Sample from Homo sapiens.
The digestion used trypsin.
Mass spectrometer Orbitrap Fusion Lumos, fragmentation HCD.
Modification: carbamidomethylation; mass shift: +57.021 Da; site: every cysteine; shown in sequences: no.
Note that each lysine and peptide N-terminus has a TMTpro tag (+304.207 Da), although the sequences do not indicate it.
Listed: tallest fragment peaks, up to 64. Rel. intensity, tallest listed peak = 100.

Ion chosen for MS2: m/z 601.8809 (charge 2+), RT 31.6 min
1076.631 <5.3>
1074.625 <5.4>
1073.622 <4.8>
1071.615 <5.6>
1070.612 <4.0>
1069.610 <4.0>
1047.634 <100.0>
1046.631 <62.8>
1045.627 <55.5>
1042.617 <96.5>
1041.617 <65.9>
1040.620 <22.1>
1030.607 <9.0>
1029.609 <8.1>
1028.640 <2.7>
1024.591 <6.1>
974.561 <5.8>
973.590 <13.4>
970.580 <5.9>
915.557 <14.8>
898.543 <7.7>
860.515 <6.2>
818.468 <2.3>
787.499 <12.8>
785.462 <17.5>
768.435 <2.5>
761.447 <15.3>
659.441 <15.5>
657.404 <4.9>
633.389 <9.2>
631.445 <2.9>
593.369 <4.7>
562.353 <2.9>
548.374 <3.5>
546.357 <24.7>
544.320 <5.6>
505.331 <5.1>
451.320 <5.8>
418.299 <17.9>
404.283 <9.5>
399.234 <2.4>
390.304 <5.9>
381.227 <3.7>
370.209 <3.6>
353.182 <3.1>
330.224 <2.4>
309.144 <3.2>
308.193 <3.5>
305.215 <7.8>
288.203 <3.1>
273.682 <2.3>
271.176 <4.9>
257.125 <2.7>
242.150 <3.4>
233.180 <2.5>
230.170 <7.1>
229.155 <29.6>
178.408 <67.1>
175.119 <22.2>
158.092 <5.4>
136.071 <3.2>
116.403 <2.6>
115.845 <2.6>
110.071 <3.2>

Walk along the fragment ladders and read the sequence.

Charge 2+ and m/z 601.8809 put the neutral mass of the precursor at 1201.747 Da.

The y series goes from the C-terminus, and its starting value is water plus a proton (19.018):
y1 175.119: +156.101 = R
y2 288.203: +113.084 = L/I
y4 544.320: +256.117 = maybe Q + Q
y5 657.404: +113.084 = L/I
y6 785.462: +128.058 = Q
Difference between MH+ and the last y ion: 417.29 = L/I with the terminal +304.21

b ladder, read from the N-terminal end, beginning with a proton (1.007):
b1 418.299: +417.292 = L/I with the terminal +304.21
b2 546.357: +128.058 = Q
b3 659.441: +113.084 = L/I
b4 787.499: +128.058 = Q
b5 915.557: +128.058 = Q
b6 1028.640: +113.083 = L/I
The whole peptide (MH+ - H2O) lies 156.10 above the last b ion, matching R

Calculated mass 1201.747 Da; matched peptide IQIQQLR. The steps do not tell L from I, so the letters chosen there are not shown by the ladders.

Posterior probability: 0.99
Fragment annotation:
546.357  b2+
175.119  y1+
418.299  b1+
785.462  y6+
659.441  b3+
915.557  b5+
787.499  b4+
305.215  cleaved tag
390.304  a1+
544.320  y4+
158.092  y1-NH3+
657.404  y5+
271.176  y2-NH3+
593.369  precursor-NH3++
370.209  QIQ internal
288.203  y2+
631.445  a3+
1028.640  b6+
768.435  y6-NH3+
399.234  y3-NH3+